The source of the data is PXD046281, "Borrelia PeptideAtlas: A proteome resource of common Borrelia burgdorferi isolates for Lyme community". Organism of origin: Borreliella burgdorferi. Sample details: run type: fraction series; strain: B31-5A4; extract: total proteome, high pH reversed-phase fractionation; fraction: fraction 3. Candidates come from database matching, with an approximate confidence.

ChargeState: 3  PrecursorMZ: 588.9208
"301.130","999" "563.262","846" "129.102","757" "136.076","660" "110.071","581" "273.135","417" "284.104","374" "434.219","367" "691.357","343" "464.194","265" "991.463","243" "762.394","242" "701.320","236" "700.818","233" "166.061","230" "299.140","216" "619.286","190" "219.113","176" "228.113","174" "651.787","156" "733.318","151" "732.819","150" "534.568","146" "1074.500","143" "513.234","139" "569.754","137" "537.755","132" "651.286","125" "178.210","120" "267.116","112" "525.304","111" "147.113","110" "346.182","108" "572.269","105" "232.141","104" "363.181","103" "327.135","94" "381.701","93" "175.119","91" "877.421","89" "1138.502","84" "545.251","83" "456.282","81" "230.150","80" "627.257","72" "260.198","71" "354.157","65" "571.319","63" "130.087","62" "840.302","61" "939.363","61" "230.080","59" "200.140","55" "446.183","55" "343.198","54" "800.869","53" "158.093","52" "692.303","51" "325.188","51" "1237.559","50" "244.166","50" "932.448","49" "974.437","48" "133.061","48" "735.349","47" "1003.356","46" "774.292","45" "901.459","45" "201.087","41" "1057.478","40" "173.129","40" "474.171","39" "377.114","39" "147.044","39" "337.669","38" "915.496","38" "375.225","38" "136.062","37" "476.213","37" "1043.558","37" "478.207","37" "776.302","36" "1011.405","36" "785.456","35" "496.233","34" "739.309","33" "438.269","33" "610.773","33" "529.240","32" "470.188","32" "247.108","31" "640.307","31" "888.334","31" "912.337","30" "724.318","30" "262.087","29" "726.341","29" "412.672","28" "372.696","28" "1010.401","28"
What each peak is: y1 at 175.119; y2 at 232.141; y3 at 363.181; y4 at 434.219; y5 at 563.262; y6 at 691.357; y6++ at 346.182; y7 at 762.394; y7++ at 381.701; y8 at 877.421; y9 at 991.463; y9++ at 496.233; y10 at 1138.502; y10++ at 569.754; y11++ at 651.286; y12++ at 732.819; y13+++ at 534.568; b2 at 301.130; b3 at 464.194; b4 at 627.257; b5 at 774.292; b6 at 888.334; b7 at 1003.356; y1-NH3 at 158.093; y5-H2O at 545.251; y6-NH3++ at 337.669; y7-H2O++ at 372.696; y9-NH3 at 974.437; y10-CH4SO at 1074.500; y10-CH4SO++ at 537.755; y11-CH4SO at 1237.559; y11-CH4SO++ at 619.286; y12-CH4SO++ at 700.818; b3-H2O at 446.183; b7-CH4SO at 939.363; b8-CH4SO at 1010.401; a2 at 273.135; int AK at 200.140; int EA at 201.087; int ND at 230.080; int M(ox)N at 262.087; int YY-CO at 299.140; int YY at 327.135; int M(ox)ND at 377.114; int YYM(ox) at 474.171; immonium H at 110.071; immonium Y at 136.076; y11++ iso1 at 651.787; y12-CH4SO++ iso1 at 701.320; y12++ iso1 at 733.318
Call: YHYYM(ox)NDAKEAMGR - confident, 99%
Mods: oxidation on M5
Molecular formula: C76H109N21O24S2
Calculated monoisotopic mass: 1763.7396 Da
Precursor error: +0.6 ppm
Cleavages seen: 13 of 13
Observed mass: 1763.741 Da